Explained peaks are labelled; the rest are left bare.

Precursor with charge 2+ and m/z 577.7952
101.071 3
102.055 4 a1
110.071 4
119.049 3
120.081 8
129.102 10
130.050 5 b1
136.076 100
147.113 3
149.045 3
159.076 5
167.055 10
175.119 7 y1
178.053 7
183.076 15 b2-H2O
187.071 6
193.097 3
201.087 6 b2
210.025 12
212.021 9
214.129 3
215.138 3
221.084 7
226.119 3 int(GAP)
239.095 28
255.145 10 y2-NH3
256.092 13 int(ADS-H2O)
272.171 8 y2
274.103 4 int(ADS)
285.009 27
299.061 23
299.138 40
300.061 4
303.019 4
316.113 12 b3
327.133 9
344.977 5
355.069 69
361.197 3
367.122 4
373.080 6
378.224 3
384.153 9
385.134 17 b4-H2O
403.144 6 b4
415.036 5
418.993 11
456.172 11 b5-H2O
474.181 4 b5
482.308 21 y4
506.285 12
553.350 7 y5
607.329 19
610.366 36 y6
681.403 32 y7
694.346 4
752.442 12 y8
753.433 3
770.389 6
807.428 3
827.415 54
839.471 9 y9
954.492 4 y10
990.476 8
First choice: (+42.01)-SADSAAGAPLPR
Probability correct: 99%
Precursor mass error: +2.7 ppm
Neutral mass: 1153.576 Da
Order not shown by the fragments: P9-L10

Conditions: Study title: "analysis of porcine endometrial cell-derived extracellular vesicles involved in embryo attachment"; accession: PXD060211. Sample organism: Sus scrofa domesticus. Recorded for this sample: strain: primary endometrial cells; material: extracellular vesicles from cell culture medium; medium: DMEM without fetal bovine serum. Digestion of the proteins employed trypsin. These spectra were measured on Q Exactive.